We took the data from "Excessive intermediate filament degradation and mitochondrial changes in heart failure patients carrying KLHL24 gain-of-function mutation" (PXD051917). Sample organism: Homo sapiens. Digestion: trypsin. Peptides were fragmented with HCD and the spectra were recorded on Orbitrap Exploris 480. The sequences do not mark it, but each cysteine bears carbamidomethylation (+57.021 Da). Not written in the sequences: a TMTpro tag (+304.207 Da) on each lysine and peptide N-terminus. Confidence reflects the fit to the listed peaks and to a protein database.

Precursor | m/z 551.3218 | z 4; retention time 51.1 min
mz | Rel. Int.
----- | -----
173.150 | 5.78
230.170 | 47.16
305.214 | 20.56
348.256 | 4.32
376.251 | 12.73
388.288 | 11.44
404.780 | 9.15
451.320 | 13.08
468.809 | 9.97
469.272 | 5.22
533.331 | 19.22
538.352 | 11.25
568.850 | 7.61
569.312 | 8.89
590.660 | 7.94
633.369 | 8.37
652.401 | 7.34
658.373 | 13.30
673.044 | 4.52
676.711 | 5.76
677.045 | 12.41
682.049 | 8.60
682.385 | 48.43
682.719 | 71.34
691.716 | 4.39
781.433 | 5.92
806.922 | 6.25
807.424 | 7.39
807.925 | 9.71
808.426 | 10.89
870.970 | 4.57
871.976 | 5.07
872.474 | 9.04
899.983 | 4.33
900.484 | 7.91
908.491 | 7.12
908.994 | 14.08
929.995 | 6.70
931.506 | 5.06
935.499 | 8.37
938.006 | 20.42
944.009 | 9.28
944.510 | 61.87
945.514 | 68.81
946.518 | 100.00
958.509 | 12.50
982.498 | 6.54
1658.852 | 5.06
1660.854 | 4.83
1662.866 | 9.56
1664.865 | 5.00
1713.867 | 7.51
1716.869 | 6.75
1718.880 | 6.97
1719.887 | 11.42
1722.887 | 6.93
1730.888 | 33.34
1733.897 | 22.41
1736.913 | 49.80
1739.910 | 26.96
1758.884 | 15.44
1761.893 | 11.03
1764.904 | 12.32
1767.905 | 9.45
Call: AKQEAERENSK - highly likely
PTMs: only the fixed ones; Calculated mass: 2201.2586 Da; Matched intensity: 13%; Bond coverage: 9 of 10; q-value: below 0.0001; Species: Homo sapiens; Precursor neutral mass: 2201.258 Da; Order taken from the database: E8-N9
Explained peaks: 305.214: intact tag, 533.331: b4 2+, 451.320: y1, 376.251: b1, 538.352: y2, 468.809: b3 2+, 404.780: b2 2+, 569.312: y7 2+, 633.369: b6 2+, 568.850: b5 2+, 781.433: y4, 469.272: y5 2+, 348.256: a1